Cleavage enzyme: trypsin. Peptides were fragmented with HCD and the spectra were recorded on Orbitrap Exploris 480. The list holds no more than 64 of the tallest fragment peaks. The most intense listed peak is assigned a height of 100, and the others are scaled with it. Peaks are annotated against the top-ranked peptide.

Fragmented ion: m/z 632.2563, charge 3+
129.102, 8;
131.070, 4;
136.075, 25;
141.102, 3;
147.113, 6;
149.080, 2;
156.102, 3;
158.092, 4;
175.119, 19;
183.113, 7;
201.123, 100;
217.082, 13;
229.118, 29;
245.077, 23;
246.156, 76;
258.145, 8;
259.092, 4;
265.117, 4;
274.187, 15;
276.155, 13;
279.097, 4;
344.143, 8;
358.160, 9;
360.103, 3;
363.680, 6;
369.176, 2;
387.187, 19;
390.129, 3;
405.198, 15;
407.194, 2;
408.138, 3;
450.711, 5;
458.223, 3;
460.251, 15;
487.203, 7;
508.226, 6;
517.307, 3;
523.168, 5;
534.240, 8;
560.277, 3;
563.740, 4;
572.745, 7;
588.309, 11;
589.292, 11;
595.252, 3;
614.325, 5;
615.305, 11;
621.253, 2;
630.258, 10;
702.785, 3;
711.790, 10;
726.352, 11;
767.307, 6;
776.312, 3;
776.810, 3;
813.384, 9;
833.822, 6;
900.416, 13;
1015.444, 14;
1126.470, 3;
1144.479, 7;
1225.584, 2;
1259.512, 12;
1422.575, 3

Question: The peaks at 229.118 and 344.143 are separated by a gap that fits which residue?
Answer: A gap of 115.025 fits aspartate (D), residue mass 115.027.

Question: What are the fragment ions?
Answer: 175.119 (y1), 274.187 (y2), 460.251 (y4), 589.292 (y5), 726.352 (y6), 363.680 (y6^2+), 813.384 (y7), 407.194 (y7^2+), 900.416 (y8), 450.711 (y8^2+), 1015.444 (y9), 508.226 (y9^2+), 1144.479 (y10), 572.745 (y10^2+), 1259.512 (y11), 630.258 (y11^2+), 1422.575 (y12), 711.790 (y12^2+), 776.312 (y13^2+), 833.822 (y14^2+), 229.118 (b2), 344.143 (b3), 158.092 (y1-NH3), 1126.470 (y10-H2O), 563.740 (y10-H2O^2+), 621.253 (y11-H2O^2+), 702.785 (y12-H2O^2+), 767.307 (y13-H2O^2+), 201.123 (a2), 217.082 (internal DE-CO), 245.077 (internal DE), 279.097 (internal YD), 358.160 (internal LDE), 360.103 (internal DED), 390.129 (internal DEY-H2O), 408.138 (internal DEY), 523.168 (internal DEYD), 136.075 (immonium Y), 776.810 (y13^2+ iso1)

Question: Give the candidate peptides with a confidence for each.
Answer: DLDEYDEDSSHEGEVR
P(correct): 99%